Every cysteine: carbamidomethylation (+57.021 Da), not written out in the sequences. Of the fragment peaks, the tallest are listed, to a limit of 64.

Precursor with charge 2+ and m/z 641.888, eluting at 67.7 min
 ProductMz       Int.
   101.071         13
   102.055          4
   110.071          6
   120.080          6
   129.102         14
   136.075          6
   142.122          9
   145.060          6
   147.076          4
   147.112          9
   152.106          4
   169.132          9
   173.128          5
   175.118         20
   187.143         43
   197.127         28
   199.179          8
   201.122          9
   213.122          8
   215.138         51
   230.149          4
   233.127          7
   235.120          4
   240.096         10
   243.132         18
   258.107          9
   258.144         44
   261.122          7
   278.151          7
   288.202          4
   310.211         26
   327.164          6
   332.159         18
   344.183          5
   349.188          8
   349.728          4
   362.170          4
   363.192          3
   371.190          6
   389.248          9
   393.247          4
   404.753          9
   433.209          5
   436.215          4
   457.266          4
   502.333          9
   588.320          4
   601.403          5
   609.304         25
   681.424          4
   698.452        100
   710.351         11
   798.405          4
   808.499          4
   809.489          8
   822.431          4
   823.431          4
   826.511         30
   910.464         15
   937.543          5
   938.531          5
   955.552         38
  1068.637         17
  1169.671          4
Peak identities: y1 = 175.118 | y2 = 288.202 | y3 = 389.248 | y4 = 502.333 | y5 = 601.403 | y6 = 698.452 | y6²⁺ = 349.728 | y7 = 826.511 | y8 = 955.552 | y9 = 1068.637 | b2 = 215.138 | b4 = 457.266 | y6-NH3 = 681.424 | y7-H2O = 808.499 | y7-NH3 = 809.489 | y7-H2O²⁺ = 404.753 | y8-H2O = 937.543 | y8-NH3 = 938.531 | b2-H2O = 197.127 | b3-H2O = 310.211 | a2 = 187.143 | internal-EQ-H2O = 240.096 | internal-IE = 243.132 | internal-EQ = 258.107 | internal-IEQ = 371.190 | imm Q = 101.071 | imm E = 102.055
Likeliest peptide: LTIEQPVLTLR
Posterior probability: 0.99
Alternative assignments: none
Molecular formula: C58H103N15O17
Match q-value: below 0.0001
Taxon: Nitrospira moscoviensis
Observed mass: 1281.761 Da
Stretches of unproven order: L1-T2
Another precursor seems to contribute: SGLISITPYAMK, charge 2, m/z 640.85; its peaks: b2 = 145.060 | y1 = 147.112 | b3 = 258.144 | y2 = 278.151 | y3 = 349.188 | y5 = 609.304 | y6 = 710.351 | y7 = 823.431 | y8 = 910.464

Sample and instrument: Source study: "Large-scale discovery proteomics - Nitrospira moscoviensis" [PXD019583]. The sample analysed here came from Nitrospira moscoviensis. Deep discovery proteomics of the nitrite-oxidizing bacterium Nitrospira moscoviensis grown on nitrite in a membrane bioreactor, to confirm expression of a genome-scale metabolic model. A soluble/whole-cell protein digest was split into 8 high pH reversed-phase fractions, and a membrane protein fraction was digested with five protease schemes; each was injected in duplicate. Sample conditions: run type: fraction series; strain: M-1; genome: NZ_CP011801.1; material: cells; medium: NOB mineral salts medium with nitrite; setting: membrane bioreactor, steady state; extract: soluble protein fraction, high pH reversed-phase fractionated; fraction: high pH fraction 6. The enzyme used for digestion was trypsin. MS used: Q Exactive.